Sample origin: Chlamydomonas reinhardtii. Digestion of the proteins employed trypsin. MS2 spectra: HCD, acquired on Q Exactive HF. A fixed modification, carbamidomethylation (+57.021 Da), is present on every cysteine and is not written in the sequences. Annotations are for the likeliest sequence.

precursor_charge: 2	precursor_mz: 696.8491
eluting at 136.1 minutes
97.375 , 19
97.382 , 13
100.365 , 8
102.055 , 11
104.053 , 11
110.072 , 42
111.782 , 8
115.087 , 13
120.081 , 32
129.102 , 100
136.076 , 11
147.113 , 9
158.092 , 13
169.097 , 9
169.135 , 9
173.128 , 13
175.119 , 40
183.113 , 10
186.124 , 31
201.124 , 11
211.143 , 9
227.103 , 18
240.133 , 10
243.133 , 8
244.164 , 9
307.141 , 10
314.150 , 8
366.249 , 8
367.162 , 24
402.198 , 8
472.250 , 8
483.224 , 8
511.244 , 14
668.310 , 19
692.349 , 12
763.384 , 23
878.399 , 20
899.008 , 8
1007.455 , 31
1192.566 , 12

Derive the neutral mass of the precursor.
1391.684 Da, obtained as 2 × (m/z − 1.00728).

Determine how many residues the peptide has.
Residues: 13.

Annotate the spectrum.
175.119 y1 +R, 692.349 y6, 763.384 y7 +A, 1007.455 y9 +ED, 1192.566 y11 +GK, 201.124 b2 +IS, 158.092 y1-17, 183.113 b2-18, 240.133 b3-18, 307.141 b6-17(2+), 173.128 a2, 402.198 internal-SGKE, 102.055 immonium E, 120.081 immonium F

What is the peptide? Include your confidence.
#1 ISGKEDAANNFAR (99%)

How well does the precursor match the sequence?
Expected m/z 696.8469; deviation +3.1 ppm.